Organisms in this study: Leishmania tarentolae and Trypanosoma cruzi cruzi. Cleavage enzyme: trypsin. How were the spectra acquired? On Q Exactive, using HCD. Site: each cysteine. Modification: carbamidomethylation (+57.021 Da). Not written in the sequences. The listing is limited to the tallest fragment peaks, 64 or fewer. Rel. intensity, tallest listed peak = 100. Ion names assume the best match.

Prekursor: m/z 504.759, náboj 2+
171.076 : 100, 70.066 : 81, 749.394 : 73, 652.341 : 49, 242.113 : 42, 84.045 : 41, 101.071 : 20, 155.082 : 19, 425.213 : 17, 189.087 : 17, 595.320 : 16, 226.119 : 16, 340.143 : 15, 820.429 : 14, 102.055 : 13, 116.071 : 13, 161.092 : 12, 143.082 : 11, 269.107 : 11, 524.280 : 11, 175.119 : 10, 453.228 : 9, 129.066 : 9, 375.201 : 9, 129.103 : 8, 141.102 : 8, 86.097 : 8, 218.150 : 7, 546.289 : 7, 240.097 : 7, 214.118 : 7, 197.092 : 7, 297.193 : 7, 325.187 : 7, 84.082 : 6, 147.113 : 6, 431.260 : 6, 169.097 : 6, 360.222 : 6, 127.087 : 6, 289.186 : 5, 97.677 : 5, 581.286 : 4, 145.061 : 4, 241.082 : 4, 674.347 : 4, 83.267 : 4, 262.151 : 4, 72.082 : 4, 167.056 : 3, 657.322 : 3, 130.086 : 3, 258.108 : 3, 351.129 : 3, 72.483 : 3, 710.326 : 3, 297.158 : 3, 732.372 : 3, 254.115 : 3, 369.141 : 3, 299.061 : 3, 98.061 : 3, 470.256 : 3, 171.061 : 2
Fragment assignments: b2-18 = 171.076, imm(P) = 70.066, y7 = 749.394, y6 = 652.341, b3-18 = 242.113, int GA-28 = 101.071, int PG = 155.082, y3 = 425.213, b2 = 189.087, y5 = 595.320, int APG = 226.119, y8 = 820.429, a2 = 161.092, y4 = 524.280, y1 = 175.119, int GA = 129.066, y7^2+ = 375.201, int AP-28 = 141.102, int PGAV = 325.187, int AP = 169.097, int PG-28 = 127.087, y2 = 262.151, imm(V) = 72.082, int APGA = 297.158, y7-17 = 732.372
Leading candidate: STAPGAVYSR [99%]
Modified residues: none; Elemental formula: C43H69N13O15; Monoisotopic mass: 1007.5036 Da; Explained intensity: 68%; Taxon: Leishmania tarentolae; Neutral mass: 1007.503 Da; Stretches of unproven order: S1-T2
Looks chimeric with: MHALQEQQDAAAAK, 3+, precursor 504.58. Ions: y1 = 147.113, y2 = 218.150, b2 = 269.107, y3 = 289.186, b3 = 340.143, y4 = 360.222, y5 = 431.260, b4 = 453.228, y6 = 546.289, b5 = 581.286, y7 = 674.347, b6 = 710.326